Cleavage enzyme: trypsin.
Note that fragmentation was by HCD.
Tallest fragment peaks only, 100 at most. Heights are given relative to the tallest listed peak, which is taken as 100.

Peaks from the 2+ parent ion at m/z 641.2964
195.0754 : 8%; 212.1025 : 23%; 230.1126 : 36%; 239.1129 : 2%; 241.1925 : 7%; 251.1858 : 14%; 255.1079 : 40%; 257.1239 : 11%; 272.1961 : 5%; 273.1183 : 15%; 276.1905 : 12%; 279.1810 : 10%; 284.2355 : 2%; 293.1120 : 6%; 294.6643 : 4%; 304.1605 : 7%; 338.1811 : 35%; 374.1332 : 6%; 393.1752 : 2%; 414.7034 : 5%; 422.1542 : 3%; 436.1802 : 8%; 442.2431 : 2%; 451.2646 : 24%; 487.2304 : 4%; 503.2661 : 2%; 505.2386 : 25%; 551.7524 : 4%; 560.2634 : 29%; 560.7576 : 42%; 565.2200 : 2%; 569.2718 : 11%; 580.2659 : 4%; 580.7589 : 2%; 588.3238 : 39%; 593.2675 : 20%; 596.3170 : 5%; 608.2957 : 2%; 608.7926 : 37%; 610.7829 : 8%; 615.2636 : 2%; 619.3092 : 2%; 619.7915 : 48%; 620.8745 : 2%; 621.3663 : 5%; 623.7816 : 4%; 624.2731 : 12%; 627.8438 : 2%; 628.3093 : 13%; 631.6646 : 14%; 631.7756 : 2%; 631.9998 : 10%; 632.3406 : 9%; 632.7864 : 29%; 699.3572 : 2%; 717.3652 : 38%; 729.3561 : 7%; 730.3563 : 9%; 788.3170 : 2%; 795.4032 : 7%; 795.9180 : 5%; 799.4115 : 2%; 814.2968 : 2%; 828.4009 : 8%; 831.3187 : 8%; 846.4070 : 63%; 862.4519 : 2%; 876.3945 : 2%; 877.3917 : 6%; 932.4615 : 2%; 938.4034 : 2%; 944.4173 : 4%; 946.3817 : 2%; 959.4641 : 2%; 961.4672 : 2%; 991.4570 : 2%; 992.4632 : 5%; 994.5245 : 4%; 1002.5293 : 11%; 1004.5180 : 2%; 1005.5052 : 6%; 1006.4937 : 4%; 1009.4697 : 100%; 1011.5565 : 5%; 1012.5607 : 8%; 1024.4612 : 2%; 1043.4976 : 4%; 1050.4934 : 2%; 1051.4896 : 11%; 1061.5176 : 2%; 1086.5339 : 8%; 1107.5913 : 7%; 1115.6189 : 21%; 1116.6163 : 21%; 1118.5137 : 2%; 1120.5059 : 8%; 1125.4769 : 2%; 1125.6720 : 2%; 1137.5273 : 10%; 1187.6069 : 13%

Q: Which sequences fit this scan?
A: [+43.0058]-TQYEEHIYR
Assignment confidence: 0.99

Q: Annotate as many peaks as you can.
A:
b(2)-H2O 255.1079
b(2) 273.1183
int YE 293.1120
y(4)^2 294.6643
y(2) 338.1811
y(6)-H2O^2 414.7034
int YEE 422.1542
b(3) 436.1802
y(3) 451.2646
y(7)^2 505.2386
y(8)-H2O^2 560.2634
y(8)-NH3^2 560.7576
b(4) 565.2200
y(8)^2 569.2718
y(4) 588.3238
precursor-NH3^2 632.7864
y(5)-H2O 699.3572
y(5) 717.3652
b(6)-NH3 814.2968
y(6)-H2O 828.4009
b(6) 831.3187
y(6) 846.4070
y(7)-H2O 991.4570
y(7) 1009.4697
y(8)-NH3 1120.5059
y(8) 1137.5273

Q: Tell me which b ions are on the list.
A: b2, b3, b4 and b6.